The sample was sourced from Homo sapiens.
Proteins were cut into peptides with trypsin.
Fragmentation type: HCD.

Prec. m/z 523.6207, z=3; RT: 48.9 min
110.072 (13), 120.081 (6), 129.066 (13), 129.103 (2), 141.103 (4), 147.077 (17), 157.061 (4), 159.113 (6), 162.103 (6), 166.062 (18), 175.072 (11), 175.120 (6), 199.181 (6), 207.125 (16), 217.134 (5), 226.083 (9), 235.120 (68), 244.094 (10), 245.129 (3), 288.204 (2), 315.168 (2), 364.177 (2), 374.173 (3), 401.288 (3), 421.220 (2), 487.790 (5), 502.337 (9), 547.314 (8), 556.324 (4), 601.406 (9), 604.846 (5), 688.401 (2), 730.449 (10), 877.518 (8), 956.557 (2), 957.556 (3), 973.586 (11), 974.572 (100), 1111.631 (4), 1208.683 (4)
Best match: SSSVPHPFQ(deam)VTLLR, very strong, 99%
Mods: deamidation on Q9
Elemental formula: C71H113N19O21
Precursor error: +2.8 ppm
Intensity explained: 80%
From protein: Rho guanine nucleotide exchange factor 16 (ARHGEF16, Q5VV41)
Residues: 576-589
Neutral mass: 1567.840 Da
Identified fragments:
974.572,y8
235.120,PH internal
147.077,a2
207.125,PH-CO internal
110.072,immonium H
175.072,b2
730.449,y6
244.094,b3-H2O
502.337,y4
601.406,y5
877.518,y7
547.314,y9-H2O^2
175.120,y1
120.081,immonium F
217.134,PF-CO internal
604.846,y10^2
487.790,y8^2
1208.683,y10
157.061,b2-H2O
1111.631,y9
556.324,y9^2
245.129,PF internal
374.173,PFQ(deam) internal
401.288,y3
421.220,SVPH internal
288.204,y2
956.557,y8-H2O